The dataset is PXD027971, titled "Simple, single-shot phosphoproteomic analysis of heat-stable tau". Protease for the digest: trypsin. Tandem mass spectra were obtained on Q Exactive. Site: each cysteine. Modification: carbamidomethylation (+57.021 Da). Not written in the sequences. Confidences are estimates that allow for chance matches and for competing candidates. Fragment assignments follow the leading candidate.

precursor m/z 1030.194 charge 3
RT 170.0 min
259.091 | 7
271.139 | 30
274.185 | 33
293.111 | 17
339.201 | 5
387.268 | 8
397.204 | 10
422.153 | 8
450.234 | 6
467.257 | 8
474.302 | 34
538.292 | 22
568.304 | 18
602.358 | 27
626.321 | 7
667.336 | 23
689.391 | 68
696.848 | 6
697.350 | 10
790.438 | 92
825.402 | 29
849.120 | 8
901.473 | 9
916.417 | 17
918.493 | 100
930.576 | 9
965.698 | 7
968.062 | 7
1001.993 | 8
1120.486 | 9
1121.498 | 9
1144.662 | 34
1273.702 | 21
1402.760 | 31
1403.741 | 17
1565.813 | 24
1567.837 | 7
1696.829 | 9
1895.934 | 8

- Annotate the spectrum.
  y2 +VR = 274.185, y3 +I = 387.268, y4 +S = 474.302, y5 +Q = 602.358, y6 +S = 689.391, y7 +T = 790.438, y8 +Q = 918.493, y10 +IL = 1144.662, y11 +E = 1273.702, y12 +E = 1402.760, y13 +Y = 1565.813, y14 +M = 1696.829, y17 +GAA = 1895.934, b3 +AAQ = 271.139, b5 +PV = 467.257, b6 +A = 538.292, b7 +E = 667.336, b9 +GT = 825.402, y8-NH3 = 901.473, b5-NH3 = 450.234, int EE = 259.091, int YE = 293.111, int PVAE = 397.204, int YEE = 422.153

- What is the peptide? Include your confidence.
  {"AAQPVAEGTPASLGAAMYEEILQTSQSIVR": "very high"}